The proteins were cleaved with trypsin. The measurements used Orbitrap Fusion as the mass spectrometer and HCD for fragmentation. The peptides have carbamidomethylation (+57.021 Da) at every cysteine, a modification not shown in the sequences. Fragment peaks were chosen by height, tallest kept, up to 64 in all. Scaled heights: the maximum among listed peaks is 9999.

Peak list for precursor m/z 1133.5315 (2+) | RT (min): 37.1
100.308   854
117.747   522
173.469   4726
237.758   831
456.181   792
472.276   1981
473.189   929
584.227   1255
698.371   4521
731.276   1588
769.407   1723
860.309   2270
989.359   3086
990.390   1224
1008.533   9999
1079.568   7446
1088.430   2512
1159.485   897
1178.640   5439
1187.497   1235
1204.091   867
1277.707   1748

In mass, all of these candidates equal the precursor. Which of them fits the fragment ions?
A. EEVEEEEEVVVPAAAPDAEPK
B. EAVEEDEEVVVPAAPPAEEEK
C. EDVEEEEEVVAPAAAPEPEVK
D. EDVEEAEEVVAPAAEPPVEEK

Candidate C. b and y ions that find a matching peak: 0 for A, 0 for B, 13 for C and 2 for D.

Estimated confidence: 0.99
Ion assignments:
472.276,y4
473.189,b4
584.227,b5-18
698.371,y6
731.276,b6
769.407,y7
860.309,b7
989.359,b8
1008.533,y10
1079.568,y11
1088.430,b9
1178.640,y12
1187.497,b10
1277.707,y13